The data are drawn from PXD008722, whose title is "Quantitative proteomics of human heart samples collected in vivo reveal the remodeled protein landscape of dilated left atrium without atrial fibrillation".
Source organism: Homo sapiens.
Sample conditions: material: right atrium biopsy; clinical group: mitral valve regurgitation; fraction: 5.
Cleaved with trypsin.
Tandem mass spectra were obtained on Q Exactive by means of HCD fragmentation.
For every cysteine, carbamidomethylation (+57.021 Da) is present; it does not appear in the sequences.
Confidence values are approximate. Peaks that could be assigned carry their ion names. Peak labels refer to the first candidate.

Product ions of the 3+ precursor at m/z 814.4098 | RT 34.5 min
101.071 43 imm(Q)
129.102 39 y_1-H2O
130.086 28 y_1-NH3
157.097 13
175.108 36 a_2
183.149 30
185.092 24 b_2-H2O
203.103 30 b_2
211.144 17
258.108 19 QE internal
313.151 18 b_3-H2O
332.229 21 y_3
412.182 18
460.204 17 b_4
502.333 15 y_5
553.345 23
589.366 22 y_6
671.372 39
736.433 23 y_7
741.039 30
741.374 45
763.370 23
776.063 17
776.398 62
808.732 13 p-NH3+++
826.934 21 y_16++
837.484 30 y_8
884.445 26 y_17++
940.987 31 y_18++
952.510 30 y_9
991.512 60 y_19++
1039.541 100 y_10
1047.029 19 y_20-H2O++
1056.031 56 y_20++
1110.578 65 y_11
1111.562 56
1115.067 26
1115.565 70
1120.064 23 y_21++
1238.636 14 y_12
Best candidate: TTQETIDKTANQASDTFSGIGKK, almost certain
Modifications: none
Formula: C102H169N29O40
Monoisotopic mass: 2440.2082 Da
Source protein: Adipogenesis regulatory factor (ADIRF, Q15847)
Residues: 49-71
Species: Homo sapiens
Measured neutral mass: 2440.208 Da